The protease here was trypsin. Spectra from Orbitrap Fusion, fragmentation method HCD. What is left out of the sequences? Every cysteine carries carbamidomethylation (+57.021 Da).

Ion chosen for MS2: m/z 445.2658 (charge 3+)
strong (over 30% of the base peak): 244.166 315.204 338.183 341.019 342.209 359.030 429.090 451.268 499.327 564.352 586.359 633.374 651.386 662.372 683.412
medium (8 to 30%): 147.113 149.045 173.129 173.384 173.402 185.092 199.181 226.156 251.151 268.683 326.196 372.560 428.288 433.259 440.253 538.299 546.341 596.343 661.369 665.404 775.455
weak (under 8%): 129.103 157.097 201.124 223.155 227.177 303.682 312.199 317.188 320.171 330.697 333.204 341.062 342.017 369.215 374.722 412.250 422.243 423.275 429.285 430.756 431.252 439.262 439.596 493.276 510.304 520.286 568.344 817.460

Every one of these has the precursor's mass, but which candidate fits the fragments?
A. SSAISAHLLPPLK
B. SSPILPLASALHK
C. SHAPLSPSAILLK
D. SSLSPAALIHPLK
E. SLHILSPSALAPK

E, peptide SLHILSPSALAPK. Matched b and y fragment ions: 1 for A, 1 for B, 1 for C, 1 for D and 16 for E.

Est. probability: 99%
Annotated peaks: 147.113 y1, 244.166 y2, 315.204 y3, 428.288 y4, 499.327 y5, 586.359 y6, 683.412 y7, 342.209 y7++, 201.124 b2, 338.183 b3, 451.268 b4, 564.352 b5, 651.386 b6, 326.196 b6++, 374.722 b7++, 510.304 b10++, 129.103 y1-H2O, 226.156 y2-H2O, 568.344 y6-H2O, 665.404 y7-H2O, 333.204 y7-H2O++, 320.171 b3-H2O, 433.259 b4-H2O, 546.341 b5-H2O, 633.374 b6-H2O, 317.188 b6-H2O++, 817.460 b8-H2O, 173.129 a2, 423.275 a4, 439.262 p-H2O+++, 439.596 p-NH3+++, 157.097 internal SP-CO, 185.092 internal SP, 199.181 internal IL-CO, 223.155 internal LH-CO, 227.177 internal IL, 251.151 internal LH, 369.215 internal PSAL, 440.253 internal PSALA